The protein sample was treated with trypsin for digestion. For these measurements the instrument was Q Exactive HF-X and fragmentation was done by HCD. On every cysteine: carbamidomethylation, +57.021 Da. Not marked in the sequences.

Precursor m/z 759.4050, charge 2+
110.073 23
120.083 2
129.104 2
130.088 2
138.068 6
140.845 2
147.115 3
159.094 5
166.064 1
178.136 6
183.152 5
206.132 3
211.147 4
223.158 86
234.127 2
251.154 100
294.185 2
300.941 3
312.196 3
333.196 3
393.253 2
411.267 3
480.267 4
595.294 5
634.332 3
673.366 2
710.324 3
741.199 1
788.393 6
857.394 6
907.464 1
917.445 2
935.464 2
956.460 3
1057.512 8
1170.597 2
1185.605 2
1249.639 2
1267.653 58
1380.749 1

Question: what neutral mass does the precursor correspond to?
1516.795 Da = 2 × (m/z − 1.00728).

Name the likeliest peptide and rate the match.
HLPITVFDDFWK [firm]

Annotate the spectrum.
imm. H at 110.073, imm. F at 120.083, y1-H2O at 129.104, y1-NH3 at 130.088, y1 at 147.115, imm. W at 159.094, internal-LP-CO at 183.152, internal-LP at 211.147, a2 at 223.158, b2 at 251.154, internal-PIT-H2O at 294.185, internal-PIT at 312.196, y2 at 333.196, internal-PITV at 411.267, y3 at 480.267, y4 at 595.294, y10^2 at 634.332, internal-PITVFD at 673.366, y5 at 710.324, y6 at 857.394, y7 at 956.460, y8 at 1057.512, y9 at 1170.597, b10 at 1185.605, y10-H2O at 1249.639, y10 at 1267.653, y11 at 1380.749